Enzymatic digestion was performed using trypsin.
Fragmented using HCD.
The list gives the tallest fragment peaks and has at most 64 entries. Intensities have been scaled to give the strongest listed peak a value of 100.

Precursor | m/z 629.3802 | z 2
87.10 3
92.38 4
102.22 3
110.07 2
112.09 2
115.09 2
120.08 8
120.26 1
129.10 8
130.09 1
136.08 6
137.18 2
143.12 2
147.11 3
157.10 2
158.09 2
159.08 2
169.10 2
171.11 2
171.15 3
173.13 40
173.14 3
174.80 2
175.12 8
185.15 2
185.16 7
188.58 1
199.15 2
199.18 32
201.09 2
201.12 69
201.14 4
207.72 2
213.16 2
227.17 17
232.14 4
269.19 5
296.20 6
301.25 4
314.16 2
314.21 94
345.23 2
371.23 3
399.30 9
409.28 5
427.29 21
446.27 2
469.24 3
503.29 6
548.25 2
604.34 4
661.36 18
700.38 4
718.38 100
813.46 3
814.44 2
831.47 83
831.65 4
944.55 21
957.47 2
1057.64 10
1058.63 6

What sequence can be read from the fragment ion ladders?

The precursor at m/z 629.3802, charge 2+, has a neutral mass of 1256.746 Da.

Reading the y ions from the C-terminus, with water plus a proton (19.018) as the start:
y1 175.12: +156.10 = R
y2 232.14: +57.02 = G
y3 345.23: +113.09 = L/I
y4 446.27: +101.04 = T
y5 503.29: +57.02 = G
y6 604.34: +101.05 = T
y7 661.36: +57.02 = G
y8 718.38: +57.02 = G
y9 831.47: +113.09 = L/I
y10 944.55: +113.08 = L/I
y11 1057.64: +113.09 = L/I
Taking the last y ion from MH+ leaves 200.11 = a mass that would fit L/I + S, or T + V

From the N-terminus, the b series, with one proton (1.007) as its origin:
b2 201.12: +200.11 = a mass that would fit L/I + S, or T + V
b3 314.21: +113.09 = L/I
b4 427.29: +113.08 = L/I

Partial sequence: [200.11 Da]LLLGGTGTLGR. Mass does not tell L from I, so L stands for either.

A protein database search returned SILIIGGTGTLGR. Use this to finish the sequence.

200.11: SI, 200.116 by calculation
Its calculated mass is 1256.745 Da, and the precursor gives 1256.746.

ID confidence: secure
Ion assignments: imm R-NH3 112.09 | int IG-CO 143.12 | y1-NH3 158.09 | int GT 159.08 | int IG 171.11 | a2 173.13 | y1 175.12 | int IL-CO 199.18 | b2 201.12 | int IL 227.17 | y2 232.14 | b3-H2O 296.20 | b3 314.21 | y3 345.23 | a4 399.30 | b4-H2O 409.28 | b4 427.29 | y4 446.27 | y5 503.29 | y6 604.34 | y7 661.36 | y8-H2O 700.38 | y8 718.38 | y9-H2O 813.46 | y9-NH3 814.44 | y9 831.47 | y10 944.55 | y11 1057.64